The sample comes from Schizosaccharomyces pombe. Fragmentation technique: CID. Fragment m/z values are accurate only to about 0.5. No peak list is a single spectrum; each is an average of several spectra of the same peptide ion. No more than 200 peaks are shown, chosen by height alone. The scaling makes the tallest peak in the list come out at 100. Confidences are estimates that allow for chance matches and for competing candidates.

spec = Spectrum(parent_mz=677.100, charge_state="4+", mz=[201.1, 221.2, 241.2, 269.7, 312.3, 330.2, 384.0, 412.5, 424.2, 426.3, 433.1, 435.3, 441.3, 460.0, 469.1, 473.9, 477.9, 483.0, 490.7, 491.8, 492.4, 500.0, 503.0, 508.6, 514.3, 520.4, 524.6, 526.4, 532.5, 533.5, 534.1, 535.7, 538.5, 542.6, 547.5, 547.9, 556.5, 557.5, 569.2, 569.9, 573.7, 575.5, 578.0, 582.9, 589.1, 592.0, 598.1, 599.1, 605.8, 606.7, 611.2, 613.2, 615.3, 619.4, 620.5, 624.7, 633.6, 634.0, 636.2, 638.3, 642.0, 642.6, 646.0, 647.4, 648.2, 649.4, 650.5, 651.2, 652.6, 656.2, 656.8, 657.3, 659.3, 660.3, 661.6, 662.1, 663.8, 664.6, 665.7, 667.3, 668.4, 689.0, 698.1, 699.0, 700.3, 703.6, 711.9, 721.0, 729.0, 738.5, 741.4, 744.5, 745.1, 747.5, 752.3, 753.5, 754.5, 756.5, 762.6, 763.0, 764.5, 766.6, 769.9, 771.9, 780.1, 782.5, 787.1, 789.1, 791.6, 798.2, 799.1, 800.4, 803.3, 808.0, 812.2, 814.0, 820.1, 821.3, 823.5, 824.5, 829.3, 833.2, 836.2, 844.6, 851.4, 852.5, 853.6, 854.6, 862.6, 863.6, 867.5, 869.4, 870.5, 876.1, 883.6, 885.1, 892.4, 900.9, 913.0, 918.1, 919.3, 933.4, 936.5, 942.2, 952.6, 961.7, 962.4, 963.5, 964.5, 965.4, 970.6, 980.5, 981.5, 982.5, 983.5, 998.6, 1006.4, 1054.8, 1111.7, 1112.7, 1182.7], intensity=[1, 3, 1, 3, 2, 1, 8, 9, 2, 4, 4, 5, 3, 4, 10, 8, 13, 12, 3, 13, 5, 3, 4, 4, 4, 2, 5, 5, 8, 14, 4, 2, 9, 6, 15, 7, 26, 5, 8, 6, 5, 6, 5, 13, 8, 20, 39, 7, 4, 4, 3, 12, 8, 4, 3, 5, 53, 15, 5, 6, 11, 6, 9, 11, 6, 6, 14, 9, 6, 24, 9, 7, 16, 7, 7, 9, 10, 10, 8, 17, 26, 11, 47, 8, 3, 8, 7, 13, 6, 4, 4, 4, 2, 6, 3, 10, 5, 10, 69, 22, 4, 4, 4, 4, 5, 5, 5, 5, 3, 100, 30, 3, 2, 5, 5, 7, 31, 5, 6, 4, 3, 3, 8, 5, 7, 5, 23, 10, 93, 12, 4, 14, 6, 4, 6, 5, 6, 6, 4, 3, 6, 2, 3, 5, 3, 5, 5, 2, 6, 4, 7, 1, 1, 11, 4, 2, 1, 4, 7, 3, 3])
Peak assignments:
| m/z | ion |
|---|---|
| 538.5 | y4 |
| 667.3 | y5 +E |
| 823.5 | y7 +GV |
| 936.5 | y8 +I |
| 533.5 | y9++ +E |
| 633.6 | y11++ +AE |
| 698.1 | y12++ +E |
| 762.6 | y13++ +E |
| 798.2 | y14++ +A |
| 532.5 | y14+++ |
| 862.6 | y15++ +E |
| 613.2 | y16+++ +I |
| 703.6 | y19+++ +PSS |
| 782.5 | b7 |
| 869.4 | b8 +S |
| 982.5 | b9 +I |
| 491.8 | b9++ |
| 556.5 | b10++ +E |
| 592.0 | b11++ +A |
| 656.2 | b12++ +E |
| 721.0 | b13++ +E |
| 756.5 | b14++ +A |
| 753.5 | y13-H2O++ |
| 647.4 | b12-H2O++ |
| 598.1 | b5 or y10++ |
| 870.5 | b8 iso1 |
| 983.5 | b9 iso1 |
Assignment: TFVHLPSSIEAEEAEEIGVEHLLR
ID confidence: 0.99
Modifications: none; Elemental formula: C120H189N31O40; Calculated mass: 2704.3708 Da; Intensity explained: 43%; Protein: 26S proteasome regulatory subunit rpn8 (rpn8, O74440); Taxon: Schizosaccharomyces pombe; Order taken from the database: T1-L5, P6-S7, G18-V19, H21-R24